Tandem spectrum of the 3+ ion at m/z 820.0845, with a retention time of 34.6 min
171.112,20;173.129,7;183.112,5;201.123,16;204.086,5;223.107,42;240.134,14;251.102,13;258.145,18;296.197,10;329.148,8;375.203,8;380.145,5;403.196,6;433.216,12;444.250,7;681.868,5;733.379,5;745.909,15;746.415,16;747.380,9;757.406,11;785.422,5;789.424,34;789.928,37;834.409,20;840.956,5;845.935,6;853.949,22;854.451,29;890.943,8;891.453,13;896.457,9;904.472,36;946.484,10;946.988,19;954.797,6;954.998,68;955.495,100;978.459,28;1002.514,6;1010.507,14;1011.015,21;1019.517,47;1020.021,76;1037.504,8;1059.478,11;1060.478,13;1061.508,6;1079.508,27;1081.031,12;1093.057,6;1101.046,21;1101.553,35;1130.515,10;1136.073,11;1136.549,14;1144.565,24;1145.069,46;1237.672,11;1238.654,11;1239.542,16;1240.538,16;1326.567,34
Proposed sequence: GLSYETTESPRPAGQVANRPEAK (prob. 99%)
Chemical formula: C104H168N32O37
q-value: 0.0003
From protein: Reticulon (RTN1, A0A6P9FED9)
Residues: 365-387
Taxon: Zalophus californianus
Fragment assignments: 171.112 [b2]; 201.123 [y2-NH3]; 240.134 [b3-H2O]; 258.145 [b3]; 380.145 [internal-SYE]; 403.196 [b4-H2O]; 444.250 [y4]; 745.909 [y14^2]; 746.415 [y14^2+i]; 785.422 [y7]; 789.424 [y15^2]; 789.928 [y15^2+i]; 853.949 [y16^2]; 854.451 [y16^2+i]; 904.472 [y17^2]; 946.484 [y18-NH3^2]; 946.988 [y18-NH3^2+i]; 954.998 [y18^2]; 955.495 [y18^2+i]; 1010.507 [y19-H2O^2]; 1011.015 [y19-NH3^2]; 1019.517 [y19^2]; 1020.021 [y19^2+i]; 1101.046 [y20^2]; 1101.553 [y20^2+i]; 1144.565 [y21^2]; 1145.069 [y21^2+i]; 1237.672 [y12]

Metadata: Sample origin: Zalophus californianus. The proteins were cleaved with trypsin. The experiment used Orbitrap Fusion Lumos as its mass spectrometer.